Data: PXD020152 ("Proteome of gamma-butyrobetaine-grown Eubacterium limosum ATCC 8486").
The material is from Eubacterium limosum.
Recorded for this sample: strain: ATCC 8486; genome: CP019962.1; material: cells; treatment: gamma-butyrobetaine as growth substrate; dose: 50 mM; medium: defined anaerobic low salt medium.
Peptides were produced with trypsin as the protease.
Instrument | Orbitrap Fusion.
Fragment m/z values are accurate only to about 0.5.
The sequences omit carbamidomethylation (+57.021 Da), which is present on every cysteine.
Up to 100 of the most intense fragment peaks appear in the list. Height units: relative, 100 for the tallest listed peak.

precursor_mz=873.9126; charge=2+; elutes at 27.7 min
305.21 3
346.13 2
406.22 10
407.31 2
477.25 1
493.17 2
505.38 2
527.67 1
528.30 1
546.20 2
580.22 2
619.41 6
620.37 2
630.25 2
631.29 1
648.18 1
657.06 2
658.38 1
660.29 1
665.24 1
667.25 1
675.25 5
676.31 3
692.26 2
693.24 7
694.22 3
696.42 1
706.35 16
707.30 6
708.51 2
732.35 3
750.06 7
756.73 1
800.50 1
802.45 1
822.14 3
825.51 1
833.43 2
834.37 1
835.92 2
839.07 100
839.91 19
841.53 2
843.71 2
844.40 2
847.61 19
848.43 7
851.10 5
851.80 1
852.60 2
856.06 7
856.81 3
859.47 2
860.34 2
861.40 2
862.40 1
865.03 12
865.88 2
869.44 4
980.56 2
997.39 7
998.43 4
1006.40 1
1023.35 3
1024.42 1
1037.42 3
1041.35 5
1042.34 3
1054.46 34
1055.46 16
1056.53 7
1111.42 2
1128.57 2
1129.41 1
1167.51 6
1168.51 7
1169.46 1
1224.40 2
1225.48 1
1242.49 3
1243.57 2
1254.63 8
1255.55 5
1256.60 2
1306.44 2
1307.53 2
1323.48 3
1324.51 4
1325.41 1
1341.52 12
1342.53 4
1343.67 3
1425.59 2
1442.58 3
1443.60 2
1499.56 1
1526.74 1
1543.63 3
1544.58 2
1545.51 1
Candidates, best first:
* FTDESLGQYSNVTTGK 99%
Elemental formula: C75H115N19O29
Calculated mass: 1745.8108 Da
Intensity explained: 47%
Bond coverage: 11 of 15
Protein: CTP synthase (pyrG, A0AAC9QYV7)
Position in protein: 79-94
Measured neutral mass: 1745.811 Da
Stretches of unproven order: F1-E4, G15-K16
Marked peaks: y3 (305.21) | b3-H2O (346.13) | y4 (406.22) | y4 M+1 (407.31) | b4 (493.17) | b5 (580.22) | y6 (619.41) | y6 M+1 (620.37) | b6-H2O (675.25) | b6-H2O M+1 (676.31) | b6 (693.24) | b6 M+1 (694.22) | y7 (706.35) | y7 M+1 (707.30) | b7-H2O (732.35) | b8-H2O (860.34) | precursor-H2O 2+ (865.03) | y8 (869.44) | y9 (997.39) | y9 M+1 (998.43) | b9-H2O (1023.35) | y10-NH3 (1037.42) | b9 (1041.35) | b9 M+1 (1042.34) | y10 (1054.46) | y10 M+1 (1055.46) | b10 (1128.57) | b10 M+1 (1129.41) | y11 (1167.51) | b11 (1242.49) | b11 M+1 (1243.57) | y12 (1254.63) | y12 M+1 (1255.55) | b12-H2O (1323.48) | b12-NH3 (1324.51) | b12-NH3 M+1 (1325.41) | b12 (1341.52) | b12 M+1 (1342.53) | b13 (1442.58) | b13 M+1 (1443.60) | b14 (1543.63) | b14 M+1 (1544.58)